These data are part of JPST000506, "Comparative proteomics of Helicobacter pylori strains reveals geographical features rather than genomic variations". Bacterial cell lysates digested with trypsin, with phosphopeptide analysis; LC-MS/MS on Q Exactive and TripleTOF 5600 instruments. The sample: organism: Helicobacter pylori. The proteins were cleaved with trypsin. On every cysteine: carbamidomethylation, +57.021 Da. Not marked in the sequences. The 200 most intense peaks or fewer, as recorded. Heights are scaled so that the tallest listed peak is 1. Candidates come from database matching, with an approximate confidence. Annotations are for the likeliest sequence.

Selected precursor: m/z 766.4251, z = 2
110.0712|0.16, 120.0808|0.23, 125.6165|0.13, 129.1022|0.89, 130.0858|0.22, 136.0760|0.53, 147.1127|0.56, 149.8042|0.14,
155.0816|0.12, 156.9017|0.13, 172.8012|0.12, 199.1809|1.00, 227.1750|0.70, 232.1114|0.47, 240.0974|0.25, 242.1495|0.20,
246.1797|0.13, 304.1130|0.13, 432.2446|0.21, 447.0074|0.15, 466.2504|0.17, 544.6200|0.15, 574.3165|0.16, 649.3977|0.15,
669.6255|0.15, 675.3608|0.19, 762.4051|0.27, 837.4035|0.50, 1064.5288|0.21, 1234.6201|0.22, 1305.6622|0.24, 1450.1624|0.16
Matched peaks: 147.1127 = y1; 246.1797 = y2; 432.2446 = y4; 837.4035 = y7; 1064.5288 = y9; 1234.6201 = y11; 1305.6622 = y12; 227.1750 = b2; 129.1022 = y1-H2O; 130.0858 = y1-NH3; 199.1809 = a2; 242.1495 = internal LAG; 136.0760 = immonium Y
Suggested sequence: ILAGLNLNYQGEVK
ID confidence: 99%
Mods: none | Elemental formula: C69H114N18O21 | Calculated monoisotopic mass: 1530.8406 Da | Bonds covered: 7 of 13 | Residues the ladder does not order: G4-L5, N6-L7, N8-Q10, G11-E12